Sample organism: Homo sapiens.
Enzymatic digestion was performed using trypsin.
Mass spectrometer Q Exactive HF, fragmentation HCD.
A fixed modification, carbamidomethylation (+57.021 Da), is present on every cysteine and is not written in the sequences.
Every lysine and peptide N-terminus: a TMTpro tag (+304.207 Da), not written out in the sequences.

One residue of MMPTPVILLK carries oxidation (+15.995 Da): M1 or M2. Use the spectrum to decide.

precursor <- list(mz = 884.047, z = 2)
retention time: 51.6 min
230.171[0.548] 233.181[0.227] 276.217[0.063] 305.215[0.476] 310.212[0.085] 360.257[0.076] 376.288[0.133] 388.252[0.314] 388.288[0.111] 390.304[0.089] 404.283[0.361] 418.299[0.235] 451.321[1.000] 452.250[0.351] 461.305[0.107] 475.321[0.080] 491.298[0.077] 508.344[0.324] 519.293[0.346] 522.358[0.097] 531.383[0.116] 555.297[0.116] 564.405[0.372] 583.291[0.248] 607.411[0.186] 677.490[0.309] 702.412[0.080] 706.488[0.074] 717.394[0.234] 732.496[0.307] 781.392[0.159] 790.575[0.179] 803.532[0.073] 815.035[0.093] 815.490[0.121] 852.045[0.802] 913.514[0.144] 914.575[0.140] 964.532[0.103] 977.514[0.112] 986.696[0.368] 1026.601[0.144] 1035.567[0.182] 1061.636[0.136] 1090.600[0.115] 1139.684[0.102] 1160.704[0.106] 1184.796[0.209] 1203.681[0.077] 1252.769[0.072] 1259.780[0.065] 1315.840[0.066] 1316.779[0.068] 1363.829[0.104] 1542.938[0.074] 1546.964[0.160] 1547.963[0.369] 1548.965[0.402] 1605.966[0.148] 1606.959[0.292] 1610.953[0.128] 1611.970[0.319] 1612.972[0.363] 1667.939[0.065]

The fragment evidence, b1 at 452.250 and y9 at 1315.840, agrees with M1 but not with M2. The site turns out to be M1: M(ox)MPTPVILLK.

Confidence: confident, 99%
Assignments: 451.32 [y1], 852.05 [precursor-CH4SO^2], 305.22 [cleaved tag], 564.41 [y2], 986.70 [y6], 452.25 [b1], 519.29 [b2-CH4SO], 677.49 [y3], 583.29 [b2], 717.39 [b4-CH4SO], 1184.80 [y8], 790.58 [y4], 781.39 [b4], 913.51 [b6-CH4SO], 1026.60 [b7-CH4SO], 555.30 [a2], 1090.60 [b7], 977.51 [b6], 1139.68 [b8-CH4SO], 310.21 [int(PVI)], 1203.68 [b8], 1252.77 [b9-CH4SO], 1316.78 [b9], 1315.84 [y9]